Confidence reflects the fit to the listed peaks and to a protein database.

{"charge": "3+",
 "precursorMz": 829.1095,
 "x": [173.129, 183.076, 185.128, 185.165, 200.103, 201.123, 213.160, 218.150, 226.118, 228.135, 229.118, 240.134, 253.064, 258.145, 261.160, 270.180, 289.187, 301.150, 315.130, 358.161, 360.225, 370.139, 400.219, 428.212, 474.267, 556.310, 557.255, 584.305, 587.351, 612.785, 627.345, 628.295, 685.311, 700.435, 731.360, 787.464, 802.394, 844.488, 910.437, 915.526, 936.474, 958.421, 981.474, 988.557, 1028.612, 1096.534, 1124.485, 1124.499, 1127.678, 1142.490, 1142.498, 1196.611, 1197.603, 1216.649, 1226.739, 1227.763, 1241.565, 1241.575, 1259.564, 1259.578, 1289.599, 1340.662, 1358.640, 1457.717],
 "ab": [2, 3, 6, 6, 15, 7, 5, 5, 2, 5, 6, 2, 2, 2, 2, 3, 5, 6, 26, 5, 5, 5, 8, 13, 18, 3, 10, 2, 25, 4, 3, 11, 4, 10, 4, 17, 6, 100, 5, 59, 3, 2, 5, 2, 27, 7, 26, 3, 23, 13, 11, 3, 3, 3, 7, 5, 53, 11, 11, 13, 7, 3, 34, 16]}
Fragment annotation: 218.15 is y2+ +AK | 289.19 is y3+ +A | 360.23 is y4+ +A | 474.27 is y5+ +N | 587.35 is y6+ +L | 700.44 is y7+ +L | 787.46 is y8+ +S | 844.49 is y9+ +G | 915.53 is y10+ +A | 1028.61 is y11+ +I | 1127.68 is y12+ +V | 1226.74 is y13+ +V | 200.10 is b2+ +AQ | 315.13 is b3+ +D | 428.21 is b4+ +I | 557.26 is b5+ +E | 628.30 is b6+ +A | 685.31 is b7+ +G | 958.42 is b10+ +DGT | 1259.58 is b13+ +TTV | 1358.64 is b14+ +V | 1457.72 is b15+ +V | 201.12 is y2-NH3+ | 183.08 is b2-NH3+ | 1142.50 is b12-H2O+ | 1241.57 is b13-H2O+ | 400.22 is a4+ | 185.13 is int IA | 185.17 is int VI-CO | 213.16 is int VI | 228.14 is int LN | 229.12 is int DI | 240.13 is int GSL-H2O | 258.15 is int GSL | 358.16 is int DIE
Putative peptide: AQDIEAGDGTTTVVVIAGSLLNAAAK
Certainty: 0.99
Molecular formula: C106H181N29O39
Calculated monoisotopic mass: 2484.3071 Da
Share of listed intensity explained: 79%
Bonds covered: 19 of 25
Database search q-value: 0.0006
Protein: T-complex protein 1 subunit delta (NEMVEDRAFT_v1g176357, A7T288)
Taxon: Nematostella vectensis
Neutral mass: 2484.307 Da
Stretches of unproven order: A1-Q2, D8-T10, T11-V13, A25-K26

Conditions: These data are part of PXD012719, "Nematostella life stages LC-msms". The specimen is from Nematostella vectensis. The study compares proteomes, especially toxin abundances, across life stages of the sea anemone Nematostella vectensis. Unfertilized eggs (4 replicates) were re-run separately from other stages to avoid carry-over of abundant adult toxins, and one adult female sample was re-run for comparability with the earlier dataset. enzyme=trypsin. These spectra were measured on Q Exactive. Fragment peaks have been charge-reduced to 1+ wherever their charge could be determined.